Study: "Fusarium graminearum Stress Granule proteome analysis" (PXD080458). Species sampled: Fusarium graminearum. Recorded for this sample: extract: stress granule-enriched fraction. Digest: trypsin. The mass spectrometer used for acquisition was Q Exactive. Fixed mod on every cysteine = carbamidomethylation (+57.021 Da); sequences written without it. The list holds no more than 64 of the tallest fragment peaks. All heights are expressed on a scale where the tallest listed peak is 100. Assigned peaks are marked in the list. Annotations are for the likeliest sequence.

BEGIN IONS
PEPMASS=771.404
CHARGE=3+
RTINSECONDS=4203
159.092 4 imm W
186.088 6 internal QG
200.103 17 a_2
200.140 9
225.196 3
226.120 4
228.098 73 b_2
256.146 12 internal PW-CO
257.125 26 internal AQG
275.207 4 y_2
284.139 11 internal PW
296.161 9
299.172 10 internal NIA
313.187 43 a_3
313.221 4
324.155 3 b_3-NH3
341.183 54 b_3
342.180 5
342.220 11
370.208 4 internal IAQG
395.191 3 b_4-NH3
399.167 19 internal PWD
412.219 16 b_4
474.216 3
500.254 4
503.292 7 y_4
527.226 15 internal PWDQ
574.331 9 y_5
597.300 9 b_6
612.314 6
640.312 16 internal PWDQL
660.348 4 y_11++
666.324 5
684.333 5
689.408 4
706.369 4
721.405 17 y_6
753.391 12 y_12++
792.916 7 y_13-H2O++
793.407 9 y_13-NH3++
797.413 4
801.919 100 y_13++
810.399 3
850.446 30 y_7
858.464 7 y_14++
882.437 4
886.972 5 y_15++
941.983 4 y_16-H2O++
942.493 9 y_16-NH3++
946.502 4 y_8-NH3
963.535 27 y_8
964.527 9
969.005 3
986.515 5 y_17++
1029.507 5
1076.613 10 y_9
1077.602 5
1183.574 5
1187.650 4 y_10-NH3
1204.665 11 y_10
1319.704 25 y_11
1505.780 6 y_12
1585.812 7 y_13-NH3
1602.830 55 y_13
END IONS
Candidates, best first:
1. (ac)-ANIAQGIPWDQLIEFANNKK [confident, 99%]
Modified residues: acetylation on the N-terminus; Molecular formula: C105H162N28O31; Calculated mass: 2311.1961 Da; Measured neutral mass: 2311.190 Da; Order taken from the database: A1-N2